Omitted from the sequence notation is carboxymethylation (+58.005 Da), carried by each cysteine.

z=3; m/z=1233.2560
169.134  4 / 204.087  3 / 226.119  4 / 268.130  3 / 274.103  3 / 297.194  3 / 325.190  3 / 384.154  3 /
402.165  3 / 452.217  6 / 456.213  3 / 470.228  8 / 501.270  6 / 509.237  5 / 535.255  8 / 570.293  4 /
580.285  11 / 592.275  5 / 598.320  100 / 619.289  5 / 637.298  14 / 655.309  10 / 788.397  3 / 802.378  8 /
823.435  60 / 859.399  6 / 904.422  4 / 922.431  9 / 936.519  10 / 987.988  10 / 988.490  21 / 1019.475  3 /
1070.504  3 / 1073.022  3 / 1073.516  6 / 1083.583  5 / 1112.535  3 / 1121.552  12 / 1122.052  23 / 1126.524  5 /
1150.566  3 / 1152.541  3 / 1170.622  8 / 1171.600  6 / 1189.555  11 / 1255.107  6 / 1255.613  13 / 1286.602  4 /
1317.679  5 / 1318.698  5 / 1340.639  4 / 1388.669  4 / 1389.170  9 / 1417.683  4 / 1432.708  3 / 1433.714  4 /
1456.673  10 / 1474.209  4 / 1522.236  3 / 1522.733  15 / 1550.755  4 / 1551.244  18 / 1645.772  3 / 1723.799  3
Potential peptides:
- TGDAGPVGPP(ox)GPP(ox)GPP(ox)GPP(ox)GPPSGGFDFSFLPQPPQEK (leaning)
Peak labels: 501.270 is y4; 598.320 is y5; 823.435 is y7; 936.519 is y8; 1083.583 is y9; 1170.622 is y10; 1317.679 is y11; 1432.708 is y12; 987.988 is y18++; 1073.022 is y20++; 1121.552 is y21++; 1255.107 is y24++; 1388.669 is y27++; 1522.236 is y30++; 1550.755 is y31++; 274.103 is b3; 402.165 is b5; 655.309 is b8; 922.431 is b11; 1019.475 is b12; 1189.555 is b14; 1286.602 is b15; 1456.673 is b17; 1723.799 is b20; 1112.535 is y21-H2O++; 384.154 is b5-H2O; 637.298 is b8-H2O; 904.422 is b11-H2O; 226.119 is int(PQ); 268.130 is int(GPP(ox)); 325.190 is int(AGPV); 452.217 is int(PPQE); 509.237 is int(P(ox)GPPSG); 535.255 is int(PP(ox)GPP(ox)G); 988.490 is y18++ iso1; 1073.516 is y20++ iso1; 1122.052 is y21++ iso1; 1255.613 is y24++ iso1; 1389.170 is y27++ iso1; 1433.714 is y12 iso1

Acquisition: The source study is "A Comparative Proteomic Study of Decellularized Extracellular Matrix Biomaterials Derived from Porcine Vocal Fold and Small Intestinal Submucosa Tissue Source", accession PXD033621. Sample origin: Sus scrofa. The sample: material: vocal fold; treatment: decellularized. The digest was prepared with trypsin. MS instrument: Orbitrap Fusion.